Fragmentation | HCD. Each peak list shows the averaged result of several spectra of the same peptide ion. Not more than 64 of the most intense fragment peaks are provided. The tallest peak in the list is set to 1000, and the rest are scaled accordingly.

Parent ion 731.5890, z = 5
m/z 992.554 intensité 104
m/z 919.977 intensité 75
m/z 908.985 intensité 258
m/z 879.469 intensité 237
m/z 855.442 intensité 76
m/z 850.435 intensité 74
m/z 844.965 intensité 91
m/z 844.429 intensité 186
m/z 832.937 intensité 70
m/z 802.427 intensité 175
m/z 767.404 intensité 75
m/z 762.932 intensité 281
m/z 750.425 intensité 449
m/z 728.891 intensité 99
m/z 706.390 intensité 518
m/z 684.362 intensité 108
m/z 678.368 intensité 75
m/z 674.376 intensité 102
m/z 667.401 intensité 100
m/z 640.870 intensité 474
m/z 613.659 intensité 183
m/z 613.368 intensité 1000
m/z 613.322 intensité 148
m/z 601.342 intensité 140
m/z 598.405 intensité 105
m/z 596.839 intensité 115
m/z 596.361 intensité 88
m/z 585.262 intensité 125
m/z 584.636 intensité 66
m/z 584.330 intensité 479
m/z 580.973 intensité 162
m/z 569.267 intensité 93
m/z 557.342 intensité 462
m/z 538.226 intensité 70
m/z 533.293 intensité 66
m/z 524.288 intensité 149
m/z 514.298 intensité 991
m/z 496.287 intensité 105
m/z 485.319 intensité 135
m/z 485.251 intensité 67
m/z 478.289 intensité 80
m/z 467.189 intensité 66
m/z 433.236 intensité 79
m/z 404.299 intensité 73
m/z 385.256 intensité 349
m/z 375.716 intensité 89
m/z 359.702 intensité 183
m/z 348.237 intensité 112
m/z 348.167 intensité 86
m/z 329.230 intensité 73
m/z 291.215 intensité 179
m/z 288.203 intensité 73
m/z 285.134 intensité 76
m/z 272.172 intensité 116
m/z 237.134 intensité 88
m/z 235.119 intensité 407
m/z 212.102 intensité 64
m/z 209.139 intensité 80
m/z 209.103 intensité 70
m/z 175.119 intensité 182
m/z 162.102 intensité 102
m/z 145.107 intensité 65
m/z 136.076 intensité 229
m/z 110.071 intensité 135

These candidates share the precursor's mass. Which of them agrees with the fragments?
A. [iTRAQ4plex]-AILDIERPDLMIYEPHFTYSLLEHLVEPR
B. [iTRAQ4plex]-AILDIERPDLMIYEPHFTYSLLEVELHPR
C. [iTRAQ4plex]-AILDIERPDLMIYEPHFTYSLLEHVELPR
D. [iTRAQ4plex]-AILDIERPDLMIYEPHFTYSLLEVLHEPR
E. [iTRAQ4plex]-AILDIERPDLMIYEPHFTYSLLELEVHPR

C - [iTRAQ4plex]-AILDIERPDLMIYEPHFTYSLLEHVELPR. For the b and y ions, the match counts are 23 for A, 22 for B, 25 for C, 22 for D and 22 for E.

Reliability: almost certain
Assigned peaks:
y1: 175.119
y2: 272.172
y3: 385.256
y4: 514.298
y5: 613.368
y6: 750.425
y6^2: 375.716
y7: 879.469
y8: 992.554
y10^2: 596.839
y11^2: 678.368
y12^2: 728.891
y13^2: 802.427
y14^3: 580.973
y15^3: 613.322
b2: 329.230
b4: 557.342
b7^2: 478.289
b9^2: 584.330
b10^2: 640.870
b11^2: 706.390
b12^2: 762.932
b14^2: 908.985
b16^3: 684.362
b20^3: 850.435
y4-18: 496.287
internal-HV-28: 209.139
internal-PH: 235.119
internal-HV: 237.134
internal-HF: 285.134
Imm-H: 110.071
Imm-Y: 136.076
intact tag: 145.107
y15^3 M+1: 613.659